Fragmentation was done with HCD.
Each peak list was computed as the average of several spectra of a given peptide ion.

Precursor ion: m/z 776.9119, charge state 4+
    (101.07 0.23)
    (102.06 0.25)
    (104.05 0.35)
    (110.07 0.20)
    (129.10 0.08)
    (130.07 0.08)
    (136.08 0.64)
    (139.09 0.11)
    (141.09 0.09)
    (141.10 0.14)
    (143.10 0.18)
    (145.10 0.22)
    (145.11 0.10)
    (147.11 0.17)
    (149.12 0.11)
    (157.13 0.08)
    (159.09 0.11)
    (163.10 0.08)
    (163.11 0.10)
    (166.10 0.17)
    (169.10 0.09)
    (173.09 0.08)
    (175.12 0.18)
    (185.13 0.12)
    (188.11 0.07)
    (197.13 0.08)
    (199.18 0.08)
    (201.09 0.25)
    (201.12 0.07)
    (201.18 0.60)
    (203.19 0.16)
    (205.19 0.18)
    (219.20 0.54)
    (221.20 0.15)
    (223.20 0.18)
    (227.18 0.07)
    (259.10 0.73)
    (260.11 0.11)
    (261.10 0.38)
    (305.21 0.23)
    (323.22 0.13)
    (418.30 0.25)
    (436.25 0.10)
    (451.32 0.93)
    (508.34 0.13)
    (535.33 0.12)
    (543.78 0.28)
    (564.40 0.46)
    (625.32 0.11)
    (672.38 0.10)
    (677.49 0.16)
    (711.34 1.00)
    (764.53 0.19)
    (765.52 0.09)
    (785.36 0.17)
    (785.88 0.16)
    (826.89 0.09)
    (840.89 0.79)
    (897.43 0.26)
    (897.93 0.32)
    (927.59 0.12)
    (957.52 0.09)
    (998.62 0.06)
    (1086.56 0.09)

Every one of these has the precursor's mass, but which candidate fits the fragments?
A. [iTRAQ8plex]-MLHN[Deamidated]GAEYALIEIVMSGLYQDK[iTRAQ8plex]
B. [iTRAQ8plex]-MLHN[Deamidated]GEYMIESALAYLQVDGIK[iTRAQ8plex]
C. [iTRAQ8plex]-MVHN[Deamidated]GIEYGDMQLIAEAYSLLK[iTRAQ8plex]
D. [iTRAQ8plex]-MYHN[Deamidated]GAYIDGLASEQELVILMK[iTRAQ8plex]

The answer is C, [iTRAQ8plex]-MVHN[Deamidated]GIEYGDMQLIAEAYSLLK[iTRAQ8plex].

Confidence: very high
Peak labels: 451.32 is y1 +K[iTRAQ8plex], 564.40 is y2 +L, 677.49 is y3 +L, 764.53 is y4 +S, 927.59 is y5 +Y, 998.62 is y6 +A, 436.25 is b1 +[iTRAQ8plex]-M, 535.33 is b2 +V, 672.38 is b3 +H, 957.52 is b6 +N[Deamidated]GI, 1086.56 is b7 +E, 543.78 is b7^2, 625.32 is b8^2 +Y, 711.34 is b10^2 +GD, 840.89 is b12^2 +MQ, 897.43 is b13^2 +L, 157.13 is IA-CO internal, 173.09 is AE-CO internal, 185.13 is IA internal, 199.18 is LI-CO internal, 201.09 is AE internal, 201.12 is SL internal, 227.18 is LI internal, 260.11 is MQ internal, 101.07 is immonium Q, 102.06 is immonium E, 104.05 is immonium M, 110.07 is immonium H, 136.08 is immonium Y, 305.21 is intact tag, 765.52 is y4+i, 897.93 is b13^2+i